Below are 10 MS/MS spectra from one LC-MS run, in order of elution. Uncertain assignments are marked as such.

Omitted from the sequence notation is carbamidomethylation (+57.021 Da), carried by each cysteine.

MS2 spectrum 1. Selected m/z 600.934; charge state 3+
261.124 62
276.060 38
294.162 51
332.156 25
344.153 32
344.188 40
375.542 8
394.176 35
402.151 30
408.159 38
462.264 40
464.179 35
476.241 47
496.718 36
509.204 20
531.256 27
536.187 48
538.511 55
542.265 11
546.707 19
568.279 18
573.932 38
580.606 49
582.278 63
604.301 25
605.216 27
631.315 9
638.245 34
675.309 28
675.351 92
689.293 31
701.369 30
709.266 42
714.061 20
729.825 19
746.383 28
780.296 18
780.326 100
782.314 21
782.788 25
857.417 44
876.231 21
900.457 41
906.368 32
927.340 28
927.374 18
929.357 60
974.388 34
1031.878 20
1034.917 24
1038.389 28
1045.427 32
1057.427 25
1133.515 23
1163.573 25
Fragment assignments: 394.176 is y3, 509.204 is y4, 638.245 is y5, 780.326 is y7, 927.340 is y8, 464.179 is y8^2, 344.188 is b3, 604.301 is b5, 675.351 is b6, 746.383 is b7, 1163.573 is b11, 582.278 is b11^2, 1038.389 is y9-NH3, 857.417 is b8-NH3, 531.256 is internal-PYAAQ
Potential peptides:
- KNTPYAAQM[Oxidation]AAEDCSK (0.99)
Mods: oxidation on M9
Calculated mass: 1799.7818 Da

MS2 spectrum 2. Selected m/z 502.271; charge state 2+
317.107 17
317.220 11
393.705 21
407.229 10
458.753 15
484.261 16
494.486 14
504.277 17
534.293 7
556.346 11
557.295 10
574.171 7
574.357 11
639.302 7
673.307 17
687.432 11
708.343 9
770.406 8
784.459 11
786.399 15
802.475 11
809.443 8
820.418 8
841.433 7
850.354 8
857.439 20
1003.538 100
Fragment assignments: 574.357 is y5, 687.432 is y6, 802.475 is y7, 458.753 is y8^2, 317.107 is b3, 673.307 is b6, 786.399 is b7, 393.705 is b7^2, 857.439 is b8, 556.346 is y5-H2O, 784.459 is y7-H2O, 1003.538 is p
Potential peptides:
- SNDIKDLAK (0.90)
Mods: none
Calculated mass: 1002.5346 Da

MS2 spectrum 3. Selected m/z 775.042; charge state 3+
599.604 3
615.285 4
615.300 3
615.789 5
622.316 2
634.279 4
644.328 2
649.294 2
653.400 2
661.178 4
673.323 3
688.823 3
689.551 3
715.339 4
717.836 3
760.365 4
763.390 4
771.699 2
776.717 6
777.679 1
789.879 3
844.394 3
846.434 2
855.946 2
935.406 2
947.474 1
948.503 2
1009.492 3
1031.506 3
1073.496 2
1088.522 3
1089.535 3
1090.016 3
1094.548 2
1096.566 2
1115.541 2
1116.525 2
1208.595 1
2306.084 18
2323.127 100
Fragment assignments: 644.328 is y6, 846.434 is y8, 947.474 is y9, 1094.548 is y10, 1208.595 is y11, 673.323 is y12^2, 1031.506 is y19^2, 1088.522 is y20^2, 1115.541 is b10, 615.300 is b11^2, 688.823 is b12^2, 789.879 is b14^2, 2323.127 is p
Potential peptides:
- FNGGRPSVYHNFTTTPNNTAK (0.90)
Mods: none
Calculated mass: 2322.1141 Da

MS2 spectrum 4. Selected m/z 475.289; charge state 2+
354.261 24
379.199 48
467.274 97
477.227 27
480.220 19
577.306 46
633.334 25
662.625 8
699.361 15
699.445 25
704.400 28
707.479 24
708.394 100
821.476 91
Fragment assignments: 708.394 is y6, 821.476 is y7, 704.400 is b6
Potential peptides:
- KLYDIAVK (0.90)
Mods: none
Calculated mass: 948.5644 Da

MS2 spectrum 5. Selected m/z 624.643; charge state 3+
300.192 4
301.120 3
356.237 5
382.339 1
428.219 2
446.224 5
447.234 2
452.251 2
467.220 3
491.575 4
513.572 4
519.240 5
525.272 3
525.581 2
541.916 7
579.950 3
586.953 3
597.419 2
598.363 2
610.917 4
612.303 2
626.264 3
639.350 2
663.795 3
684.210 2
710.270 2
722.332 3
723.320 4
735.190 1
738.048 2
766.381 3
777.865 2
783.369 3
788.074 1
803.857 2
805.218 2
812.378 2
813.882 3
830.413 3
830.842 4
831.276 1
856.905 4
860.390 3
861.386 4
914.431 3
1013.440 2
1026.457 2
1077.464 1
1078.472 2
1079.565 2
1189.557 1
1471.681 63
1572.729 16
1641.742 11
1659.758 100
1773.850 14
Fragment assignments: 446.224 is y4, 860.390 is y7, 1189.557 is y10, 1471.681 is y13, 1572.729 is y14, 1659.758 is y15, 300.192 is b3, 428.219 is y4-H2O, 777.865 is y14-H2O^2, 1641.742 is y15-H2O, 612.303 is internal-PGQLTD
Potential peptides:
- VISTPGQLTDHYNPSDK (0.90)
Mods: none
Calculated mass: 1870.9061 Da

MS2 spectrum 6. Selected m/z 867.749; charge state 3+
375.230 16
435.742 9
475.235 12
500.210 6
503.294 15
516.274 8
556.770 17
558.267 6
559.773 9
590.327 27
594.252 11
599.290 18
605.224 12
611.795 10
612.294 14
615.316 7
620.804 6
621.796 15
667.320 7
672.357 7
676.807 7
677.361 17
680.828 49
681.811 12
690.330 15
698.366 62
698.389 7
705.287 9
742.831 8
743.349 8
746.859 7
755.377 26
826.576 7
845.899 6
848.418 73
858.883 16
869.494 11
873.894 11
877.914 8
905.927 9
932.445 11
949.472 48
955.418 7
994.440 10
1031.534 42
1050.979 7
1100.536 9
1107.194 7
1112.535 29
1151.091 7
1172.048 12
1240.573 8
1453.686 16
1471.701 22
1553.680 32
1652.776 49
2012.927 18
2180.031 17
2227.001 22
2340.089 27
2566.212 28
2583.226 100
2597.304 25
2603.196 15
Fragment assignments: 375.230 is y3, 503.294 is y4, 590.327 is y5, 677.361 is y6, 848.418 is y8, 949.472 is y9, 475.235 is y9^2, 1112.535 is y10, 556.770 is y10^2, 1240.573 is y11, 620.804 is y11^2, 599.290 is b5, 698.366 is b6, 755.377 is b7, 1031.534 is b9, 516.274 is b9^2, 1652.776 is b14, 905.927 is b16^2, 2227.001 is b20, 2340.089 is b21, 932.445 is y9-NH3, 611.795 is y11-H2O^2, 612.294 is y11-NH3^2, 676.807 is y12-NH3^2, 1553.680 is y14-NH3, 858.883 is y15-NH3^2, 1100.536 is b10-H2O, 1471.701 is b13-H2O
Potential peptides:
- HTVNFVGLYSNEQYTGNSSQISR (0.99)
Mods: none
Calculated mass: 2600.2255 Da

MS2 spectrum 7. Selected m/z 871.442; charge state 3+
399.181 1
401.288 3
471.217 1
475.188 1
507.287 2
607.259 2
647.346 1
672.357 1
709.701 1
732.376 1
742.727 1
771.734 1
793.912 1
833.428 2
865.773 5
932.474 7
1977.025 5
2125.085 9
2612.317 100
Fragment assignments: 401.288 is y3, 672.357 is y11^2, 932.474 is y15^2, 1977.025 is y16, 833.428 is y21^3, 471.217 is b5-H2O, 865.773 is p-NH3^3, 2612.317 is p
Potential peptides:
- NSTSVFINYKDSNEPRPFDILR (0.60)

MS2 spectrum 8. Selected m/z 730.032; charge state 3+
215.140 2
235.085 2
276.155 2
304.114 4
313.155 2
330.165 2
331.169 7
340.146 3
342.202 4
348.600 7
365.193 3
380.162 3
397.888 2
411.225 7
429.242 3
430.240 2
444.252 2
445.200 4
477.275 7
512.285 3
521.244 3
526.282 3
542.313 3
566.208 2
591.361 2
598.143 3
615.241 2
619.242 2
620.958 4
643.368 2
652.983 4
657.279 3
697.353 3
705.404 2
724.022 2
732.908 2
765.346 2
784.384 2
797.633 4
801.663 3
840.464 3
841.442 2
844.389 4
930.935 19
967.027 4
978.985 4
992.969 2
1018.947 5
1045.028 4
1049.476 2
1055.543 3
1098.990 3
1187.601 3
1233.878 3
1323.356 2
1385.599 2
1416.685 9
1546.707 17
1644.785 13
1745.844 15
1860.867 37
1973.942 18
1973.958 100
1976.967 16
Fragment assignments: 276.155 is y2, 840.464 is y7, 1055.543 is y9, 1416.685 is y12, 1644.785 is y14, 1745.844 is y15, 1860.867 is y16, 930.935 is y16^2, 620.958 is y16^3, 1973.942 is y17, 215.140 is b2, 643.368 is b6, 526.282 is b5-H2O, 724.022 is p-H2O^3, 330.165 is internal-IDT, 342.202 is internal-IID, 365.193 is internal-HNI
Potential peptides:
- TIIDTVETEMQSHNISLEK (0.99)
Mods: none
Calculated mass: 2187.0729 Da

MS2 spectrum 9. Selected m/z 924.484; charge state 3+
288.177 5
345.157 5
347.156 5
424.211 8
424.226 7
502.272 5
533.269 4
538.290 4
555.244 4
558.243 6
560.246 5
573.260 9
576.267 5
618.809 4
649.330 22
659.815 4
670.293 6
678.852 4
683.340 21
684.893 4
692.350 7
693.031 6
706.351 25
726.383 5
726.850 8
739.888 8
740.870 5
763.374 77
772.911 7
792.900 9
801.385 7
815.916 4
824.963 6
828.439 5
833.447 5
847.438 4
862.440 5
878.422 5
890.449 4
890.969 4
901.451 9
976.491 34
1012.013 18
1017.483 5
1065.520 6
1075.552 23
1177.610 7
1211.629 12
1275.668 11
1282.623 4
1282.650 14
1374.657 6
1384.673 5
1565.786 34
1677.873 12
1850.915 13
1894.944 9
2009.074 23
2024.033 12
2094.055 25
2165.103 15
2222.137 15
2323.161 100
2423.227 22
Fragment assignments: 424.226 is y3, 649.330 is y5, 706.351 is y6, 763.374 is y7, 862.440 is y8, 976.491 is y9, 1075.552 is y10, 538.290 is y10^2, 1275.668 is y12, 901.451 is b8, 1282.623 is b11, 692.350 is b12^2, 2009.074 is b18, 683.340 is b12-H2O^2, 739.888 is b13-H2O^2, 1565.786 is b14-H2O
Potential peptides:
- INTDTKEVYFATISIVNVGGPQNYK (0.90)
Mods: none
Calculated mass: 2770.4178 Da

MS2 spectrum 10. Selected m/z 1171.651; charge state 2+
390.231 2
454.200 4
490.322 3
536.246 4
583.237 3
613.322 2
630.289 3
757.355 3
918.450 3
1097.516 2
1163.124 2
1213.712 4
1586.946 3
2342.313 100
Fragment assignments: 390.231 is y3, 1213.712 is y11, 1586.946 is y14, 454.200 is b4-NH3, 583.237 is b5-NH3, 1163.124 is p-NH3^2
Potential peptides:
- VEQNEGVFIIPSSVQIIVDKK (0.60)

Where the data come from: The sample was sourced from Flavobacterium johnsoniae. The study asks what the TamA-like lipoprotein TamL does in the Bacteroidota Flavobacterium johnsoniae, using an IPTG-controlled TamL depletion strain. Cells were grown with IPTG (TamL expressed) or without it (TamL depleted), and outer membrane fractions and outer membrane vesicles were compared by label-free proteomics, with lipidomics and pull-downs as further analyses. Experimental condition: medium: CYE medium. Enzymatic digestion was performed using trypsin. MS/MS acquired on timsTOF Pro.